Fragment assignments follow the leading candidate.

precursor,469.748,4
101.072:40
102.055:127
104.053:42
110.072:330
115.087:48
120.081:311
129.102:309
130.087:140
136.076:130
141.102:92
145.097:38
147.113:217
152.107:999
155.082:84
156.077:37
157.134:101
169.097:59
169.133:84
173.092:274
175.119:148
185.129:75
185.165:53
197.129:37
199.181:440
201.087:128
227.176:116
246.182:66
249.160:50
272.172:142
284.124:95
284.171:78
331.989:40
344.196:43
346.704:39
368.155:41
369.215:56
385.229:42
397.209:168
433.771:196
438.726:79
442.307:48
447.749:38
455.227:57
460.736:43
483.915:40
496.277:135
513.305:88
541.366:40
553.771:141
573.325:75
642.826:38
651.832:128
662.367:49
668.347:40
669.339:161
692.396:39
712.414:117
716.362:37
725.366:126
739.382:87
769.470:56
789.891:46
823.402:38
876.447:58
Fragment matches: 147.11: y(1) +K | 284.17: y(2) +H | 668.35: y(5) +QQQ | 739.38: y(6) +A | 876.45: y(7) +H | 438.73: y(7) 2+ | 553.77: y(9) 2+ +TE | 651.83: y(10) 2+ +K[+68.0262] | 725.37: y(11) 2+ +F | 483.92: y(11) 3+ | 789.89: y(12) 2+ +E | 227.18: b(2) +LL | 129.10: y(1)-H2O | 130.09: y(1)-NH3 | 642.83: y(10)-H2O 2+ | 716.36: y(11)-H2O 2+ | 199.18: a(2) | 368.16: internal TEH | 101.07: imm. Q | 102.06: imm. E | 110.07: imm. H | 120.08: imm. F
Shortlist:
#1 LLAEFK[+68.0262]TEHAQQQHK: 0.99
Modified residues: crotonylation on K6
Chemical formula: C84H130N24O25
Bond coverage: 10 of 14
Source protein: tRNA (guanine-N(1)-)-methyltransferase (trmD, P0A875)
Protein's organism: Escherichia coli
Precursor neutral mass: 1874.963 Da

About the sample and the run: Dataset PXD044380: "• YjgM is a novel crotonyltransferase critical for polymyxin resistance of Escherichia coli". The specimen is from Escherichia coli. Sample details: material: whole-cell protein; genotype: wild type; extract: crotonyl-lysine peptide enrichment. Peptides were generated by digestion with trypsin. Fragment spectra were generated by HCD and measured on Q Exactive.